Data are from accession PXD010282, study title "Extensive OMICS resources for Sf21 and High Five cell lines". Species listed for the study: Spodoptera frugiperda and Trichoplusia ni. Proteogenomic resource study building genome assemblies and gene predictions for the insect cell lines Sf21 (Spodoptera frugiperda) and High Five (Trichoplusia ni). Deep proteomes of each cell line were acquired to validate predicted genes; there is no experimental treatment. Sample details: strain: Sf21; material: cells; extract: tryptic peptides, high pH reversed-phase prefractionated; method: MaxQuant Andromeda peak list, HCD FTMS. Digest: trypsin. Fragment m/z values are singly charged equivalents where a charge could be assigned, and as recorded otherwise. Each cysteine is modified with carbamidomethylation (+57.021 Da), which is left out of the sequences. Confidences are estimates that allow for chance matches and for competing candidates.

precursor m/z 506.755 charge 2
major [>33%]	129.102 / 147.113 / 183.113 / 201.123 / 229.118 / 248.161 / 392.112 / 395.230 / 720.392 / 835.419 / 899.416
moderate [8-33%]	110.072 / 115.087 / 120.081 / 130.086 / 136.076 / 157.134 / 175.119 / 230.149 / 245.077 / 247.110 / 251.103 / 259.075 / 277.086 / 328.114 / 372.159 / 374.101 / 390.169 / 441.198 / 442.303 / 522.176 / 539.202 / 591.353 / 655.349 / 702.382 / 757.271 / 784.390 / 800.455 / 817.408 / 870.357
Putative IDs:
1. IDEM[+15.9949]IFTK 99%
Modified residues: oxidation on M4; Theoretical neutral mass: 1011.4947 Da; Protein's organism: Spodoptera frugiperda; Neutral mass: 1011.495 Da; Order not fixed by the main ion series: M4-I5
Assignments: 147.11 -> y1; 248.16 -> y2; 395.23 -> y3; 655.35 -> y5; 784.39 -> y6; 899.42 -> y7; 229.12 -> b2; 129.10 -> y1-H2O; 130.09 -> y1-NH3; 230.15 -> y2-H2O; 591.35 -> y5-CH4SO; 720.39 -> y6-CH4SO; 835.42 -> y7-CH4SO; 441.20 -> b4-CH4SO; 201.12 -> a2; 245.08 -> internal-DE; 259.08 -> internal-EM[+15.9949]-H2O; 277.09 -> internal-EM[+15.9949]; 372.16 -> internal-EM[+15.9949]I-H2O; 374.10 -> internal-DEM[+15.9949]-H2O; 390.17 -> internal-EM[+15.9949]I; 392.11 -> internal-DEM[+15.9949]; 120.08 -> imm(F)